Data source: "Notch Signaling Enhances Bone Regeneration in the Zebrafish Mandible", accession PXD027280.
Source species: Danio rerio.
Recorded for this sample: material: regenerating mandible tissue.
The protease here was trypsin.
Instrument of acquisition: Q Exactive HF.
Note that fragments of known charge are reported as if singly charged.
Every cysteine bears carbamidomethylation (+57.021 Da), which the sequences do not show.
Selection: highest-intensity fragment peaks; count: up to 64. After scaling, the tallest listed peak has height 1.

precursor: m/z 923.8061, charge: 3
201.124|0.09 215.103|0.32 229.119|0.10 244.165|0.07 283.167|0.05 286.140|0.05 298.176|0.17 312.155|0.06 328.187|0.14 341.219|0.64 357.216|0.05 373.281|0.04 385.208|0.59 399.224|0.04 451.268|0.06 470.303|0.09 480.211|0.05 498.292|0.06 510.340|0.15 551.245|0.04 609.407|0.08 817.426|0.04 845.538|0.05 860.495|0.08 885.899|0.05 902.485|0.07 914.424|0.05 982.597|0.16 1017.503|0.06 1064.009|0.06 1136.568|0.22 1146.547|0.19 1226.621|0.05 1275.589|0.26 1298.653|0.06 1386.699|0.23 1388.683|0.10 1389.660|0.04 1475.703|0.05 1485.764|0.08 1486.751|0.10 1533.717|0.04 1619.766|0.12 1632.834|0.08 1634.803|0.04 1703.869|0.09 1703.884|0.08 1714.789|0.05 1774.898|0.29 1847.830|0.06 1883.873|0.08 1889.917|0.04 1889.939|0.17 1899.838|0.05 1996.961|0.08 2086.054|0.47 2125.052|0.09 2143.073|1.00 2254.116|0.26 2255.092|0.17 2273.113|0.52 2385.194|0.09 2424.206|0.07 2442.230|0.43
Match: DVLGIEGPVDAAFVCEDHHVVHIIK
Chance of being right: 99%
Elemental formula: C124H193N33O37S; Error: +0.3 ppm; Share of listed intensity explained: 59%; Taxon: Danio rerio; Observed mass: 2768.396 Da
Fragment matches:
201.124|0.09[?] 215.103|0.32[b2] 229.119|0.10[?] 244.165|0.07[?] 283.167|0.05[?] 286.140|0.05[VDA internal] 298.176|0.17[?] 312.155|0.06[PVD internal] 328.187|0.14[b3] 341.219|0.64[?] 357.216|0.05[a4] 373.281|0.04[y3] 385.208|0.59[b4] 399.224|0.04[?] 451.268|0.06[?] 470.303|0.09[?] 480.211|0.05[?] 498.292|0.06[b5] 510.340|0.15[y4] 551.245|0.04[?] 609.407|0.08[y5] 817.426|0.04[?] 845.538|0.05[y7] 860.495|0.08[?] 885.899|0.05[?] 902.485|0.07[?] 914.424|0.05[?] 982.597|0.16[y8] 1017.503|0.06[?] 1064.009|0.06[?] 1136.568|0.22[y20++] 1146.547|0.19[?] 1226.621|0.05[?] 1275.589|0.26[?] 1298.653|0.06[?] 1386.699|0.23[y11] 1388.683|0.10[?] 1389.660|0.04[?] 1475.703|0.05[?] 1485.764|0.08[y12] 1486.751|0.10[?] 1533.717|0.04[?] 1619.766|0.12[?] 1632.834|0.08[y13] 1634.803|0.04[?] 1703.869|0.09[y14] 1703.884|0.08[?] 1714.789|0.05[?] 1774.898|0.29[y15] 1847.830|0.06[?] 1883.873|0.08[?] 1889.917|0.04[?] 1889.939|0.17[y16] 1899.838|0.05[?] 1996.961|0.08[?] 2086.054|0.47[y18] 2125.052|0.09[y19-H2O] 2143.073|1.00[y19] 2254.116|0.26[y20-H2O] 2255.092|0.17[y20-NH3] 2273.113|0.52[?] 2385.194|0.09[y21] 2424.206|0.07[y22-H2O] 2442.230|0.43[y22]